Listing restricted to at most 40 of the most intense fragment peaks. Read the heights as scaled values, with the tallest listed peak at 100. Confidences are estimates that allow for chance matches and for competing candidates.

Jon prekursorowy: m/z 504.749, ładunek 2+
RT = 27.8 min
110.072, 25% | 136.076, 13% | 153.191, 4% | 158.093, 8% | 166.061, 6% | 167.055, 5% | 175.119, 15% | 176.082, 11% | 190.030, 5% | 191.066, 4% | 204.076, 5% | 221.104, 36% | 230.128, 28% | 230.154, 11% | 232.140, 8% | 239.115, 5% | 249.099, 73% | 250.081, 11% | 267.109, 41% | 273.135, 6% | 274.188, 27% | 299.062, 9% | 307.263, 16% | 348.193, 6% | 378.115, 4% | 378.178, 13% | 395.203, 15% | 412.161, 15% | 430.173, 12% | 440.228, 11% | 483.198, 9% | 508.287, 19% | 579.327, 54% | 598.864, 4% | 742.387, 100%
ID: EHYAIYGR, near certain
Mods: none
Elemental formula: C46H65N13O13
Calculated mass: 1007.4825 Da
Bonds covered: 7 of 7
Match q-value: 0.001
Observed mass: 1007.483 Da
Interpreted peaks: 110.072 [H immonium], 136.076 [Y immonium], 158.093 [y1-NH3], 175.119 [y1], 232.140 [y2], 239.115 [a2], 249.099 [b2-H2O], 267.109 [b2], 348.193 [int(YAI)], 378.178 [y3-NH3], 395.203 [y3], 412.161 [b3-H2O], 430.173 [b3], 440.228 [y7++], 483.198 [b4-H2O], 508.287 [y4], 579.327 [y5], 742.387 [y6]

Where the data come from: In terms of species, the sample is from Ixodes ricinus. The digestion used trypsin. The spectra come from Q Exactive HF, and fragmentation was by HCD.